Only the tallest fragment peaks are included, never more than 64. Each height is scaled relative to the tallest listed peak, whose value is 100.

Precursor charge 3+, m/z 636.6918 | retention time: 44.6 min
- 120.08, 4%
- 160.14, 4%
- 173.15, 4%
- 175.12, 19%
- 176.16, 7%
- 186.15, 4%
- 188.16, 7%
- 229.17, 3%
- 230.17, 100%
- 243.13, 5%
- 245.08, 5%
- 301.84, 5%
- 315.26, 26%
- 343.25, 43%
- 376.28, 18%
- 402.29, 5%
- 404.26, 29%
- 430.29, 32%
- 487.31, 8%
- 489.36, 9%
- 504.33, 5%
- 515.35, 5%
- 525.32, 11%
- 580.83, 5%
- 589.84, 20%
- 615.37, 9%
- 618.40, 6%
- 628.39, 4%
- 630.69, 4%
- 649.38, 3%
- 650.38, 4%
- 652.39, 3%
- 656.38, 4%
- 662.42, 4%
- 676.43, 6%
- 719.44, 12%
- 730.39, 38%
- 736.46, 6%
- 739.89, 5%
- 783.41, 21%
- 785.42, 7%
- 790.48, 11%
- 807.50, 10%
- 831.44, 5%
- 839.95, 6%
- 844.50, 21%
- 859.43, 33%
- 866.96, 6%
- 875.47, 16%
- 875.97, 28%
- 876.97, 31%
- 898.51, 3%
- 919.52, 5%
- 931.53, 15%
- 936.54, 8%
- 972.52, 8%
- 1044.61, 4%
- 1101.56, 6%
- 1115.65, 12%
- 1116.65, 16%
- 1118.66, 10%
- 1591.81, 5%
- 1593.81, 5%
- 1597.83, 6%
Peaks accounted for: 120.08 imm. F | 175.12 y1 | 230.17 cleaved tag | 515.35 y2-NH3 | 525.32 y6 2+ | 630.69 prec-H2O 3+ | 662.42 y3-NH3 | 790.48 y4-H2O | 831.44 a5 | 859.43 b5 | 919.52 y5-NH3 | 936.54 y5 | 972.52 b6
Potential peptides:
* [TMT6plex]-MVN[Deamidated]HFIQEFK[TMT6plex]R (confidence 15%)
* [TMT6plex]-MVN[Deamidated]HFIEQFK[TMT6plex]R (confidence 15%)
* something unlisted (confidence 70%)
The peaks leave doubt about the order of one residue pair.

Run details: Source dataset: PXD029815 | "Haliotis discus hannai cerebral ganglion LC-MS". Sample from Haliotis discus hannai. Sample details: run type: fraction series; material: cerebral ganglion; time of day: 00:00 (group D) and 12:00 (group L) mixed in TMT set. Protein cleavage by trypsin. Spectra were recorded on LTQ FT using HCD fragmentation.